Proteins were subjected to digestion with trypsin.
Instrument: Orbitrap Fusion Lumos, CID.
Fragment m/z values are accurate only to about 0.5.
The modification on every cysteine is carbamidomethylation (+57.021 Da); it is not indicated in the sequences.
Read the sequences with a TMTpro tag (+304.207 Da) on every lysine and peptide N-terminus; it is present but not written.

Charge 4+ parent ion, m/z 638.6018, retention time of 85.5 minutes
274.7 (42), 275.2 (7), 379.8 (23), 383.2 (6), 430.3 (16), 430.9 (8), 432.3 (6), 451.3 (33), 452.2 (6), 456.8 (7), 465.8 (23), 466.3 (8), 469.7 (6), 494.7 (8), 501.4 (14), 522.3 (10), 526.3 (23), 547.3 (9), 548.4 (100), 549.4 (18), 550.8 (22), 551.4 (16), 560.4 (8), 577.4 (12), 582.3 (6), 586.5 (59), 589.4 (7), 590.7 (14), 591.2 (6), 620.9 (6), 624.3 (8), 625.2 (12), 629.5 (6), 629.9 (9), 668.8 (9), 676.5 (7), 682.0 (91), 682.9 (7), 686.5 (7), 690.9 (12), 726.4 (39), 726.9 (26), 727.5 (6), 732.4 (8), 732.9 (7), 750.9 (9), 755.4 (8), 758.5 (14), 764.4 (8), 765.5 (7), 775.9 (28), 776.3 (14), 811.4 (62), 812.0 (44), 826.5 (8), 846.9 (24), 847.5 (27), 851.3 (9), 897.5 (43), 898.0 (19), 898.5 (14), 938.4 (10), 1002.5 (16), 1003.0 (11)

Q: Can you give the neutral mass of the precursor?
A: 2550.378 Da, i.e. (m/z − 1.00728) × 4.

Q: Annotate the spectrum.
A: y1 at 451.3, y2 at 548.4, y2++ at 274.7, y4 at 758.5, y4++ at 379.8, y5++ at 430.3, y6++ at 465.8, y7++ at 501.4, y8++ at 550.8, y9++ at 586.5, y11++ at 686.5, y12++ at 750.9, b6 at 938.4, b10++ at 690.9, b11++ at 726.4, b12++ at 775.9, b13++ at 811.4, b14++ at 846.9, b15++ at 897.5, b17++ at 1002.5, b3-H2O at 560.4, b10-H2O++ at 682.0, y1 13C at 452.2, y2 13C at 549.4

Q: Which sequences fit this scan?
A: GTDECAIESIAVAATPIPK
ID confidence: 99%